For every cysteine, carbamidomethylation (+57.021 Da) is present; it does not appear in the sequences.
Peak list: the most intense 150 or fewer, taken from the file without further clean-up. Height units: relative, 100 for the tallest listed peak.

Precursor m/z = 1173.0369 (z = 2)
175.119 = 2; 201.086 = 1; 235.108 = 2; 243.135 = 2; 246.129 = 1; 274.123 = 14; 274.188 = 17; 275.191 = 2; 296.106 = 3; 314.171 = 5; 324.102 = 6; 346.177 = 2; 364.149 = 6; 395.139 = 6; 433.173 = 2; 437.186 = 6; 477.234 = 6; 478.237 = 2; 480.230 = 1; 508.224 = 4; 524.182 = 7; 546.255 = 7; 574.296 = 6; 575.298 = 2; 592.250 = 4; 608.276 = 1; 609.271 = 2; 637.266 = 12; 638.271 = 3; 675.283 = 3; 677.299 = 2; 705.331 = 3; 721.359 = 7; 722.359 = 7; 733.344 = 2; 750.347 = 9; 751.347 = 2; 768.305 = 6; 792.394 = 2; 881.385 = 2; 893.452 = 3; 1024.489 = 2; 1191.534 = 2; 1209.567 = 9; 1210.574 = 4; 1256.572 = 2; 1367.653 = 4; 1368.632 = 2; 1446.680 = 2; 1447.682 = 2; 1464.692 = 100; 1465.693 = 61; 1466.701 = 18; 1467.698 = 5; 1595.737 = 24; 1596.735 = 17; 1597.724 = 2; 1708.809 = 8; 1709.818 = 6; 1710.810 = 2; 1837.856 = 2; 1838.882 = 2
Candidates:
  LCYAELMPSAGQMTAFGQDVR | 0.99
Chemical formula: C100H157N27O32S3 | Error: -2.5 ppm | Bond coverage: 15 of 20 | Taxon: Paracoccus denitrificans | Measured neutral mass: 2344.059 Da
Annotation:
1464.692 y14
1465.693 y14 isotope
1595.737 y15
1466.701 y14 2nd isotope
274.188 y2
1596.735 y15 isotope
274.123 b2
637.266 b5
750.347 b6
1209.567 y11
1708.809 y16
524.182 internal CYAE
721.359 y6
722.359 a6
324.102 internal CY
574.296 y5
437.186 b3
364.149 internal YAE
395.139 internal CYA
477.234 internal YAEL
1709.818 y16 isotope
314.171 internal AEL
1467.698 y14 3rd isotope
508.224 b4
1367.653 y13
1210.574 y11 isotope
893.452 y8
638.271 b5 isotope
296.106 internal CY-CO
1446.680 y14-H2O
235.108 internal YA
175.119 y1
1447.682 y14-H2O isotope
275.191 y2 isotope
792.394 y7
751.347 b6 isotope
1710.810 y16 2nd isotope
243.135 internal EL
1837.856 y17
881.385 b7
1024.489 y9
478.237 internal YAEL isotope
609.271 a5
575.298 y5 isotope
480.230 a4
246.129 a2
201.086 internal AE

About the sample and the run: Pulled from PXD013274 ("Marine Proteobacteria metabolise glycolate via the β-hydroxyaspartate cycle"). Sample: Paracoccus denitrificans PD1222. The sample: strain: PD1222; material: cells; time: mid-exponential phase; extract: SDS lysate, tryptic peptides (SP3). Enzyme: trypsin. Run on Q Exactive.